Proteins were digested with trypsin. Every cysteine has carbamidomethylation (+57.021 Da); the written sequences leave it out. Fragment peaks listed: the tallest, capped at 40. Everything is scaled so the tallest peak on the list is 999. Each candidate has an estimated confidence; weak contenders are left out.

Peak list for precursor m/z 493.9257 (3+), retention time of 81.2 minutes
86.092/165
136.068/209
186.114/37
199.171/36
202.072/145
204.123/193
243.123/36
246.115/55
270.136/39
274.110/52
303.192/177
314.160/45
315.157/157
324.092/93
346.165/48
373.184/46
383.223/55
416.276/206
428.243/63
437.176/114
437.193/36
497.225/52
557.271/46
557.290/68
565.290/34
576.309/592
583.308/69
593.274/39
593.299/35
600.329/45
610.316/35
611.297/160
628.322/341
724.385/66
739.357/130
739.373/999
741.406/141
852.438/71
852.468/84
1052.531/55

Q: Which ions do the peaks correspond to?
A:
mz,ion
86.092,L/I immonium
315.157,b_3
373.184,int CLV
416.276,y_4
428.243,b_4
557.290,b_5
576.309,y_5
583.308,y_10²⁺
600.329,a_6
610.316,b_6-H2O
611.297,b_6-NH3
628.322,b_6
724.385,b_7-NH3
739.373,y_6
741.406,b_7
852.468,y_7
1052.531,y_9

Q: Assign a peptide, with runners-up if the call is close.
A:
1. SNLLEALYCLVGK | 0.99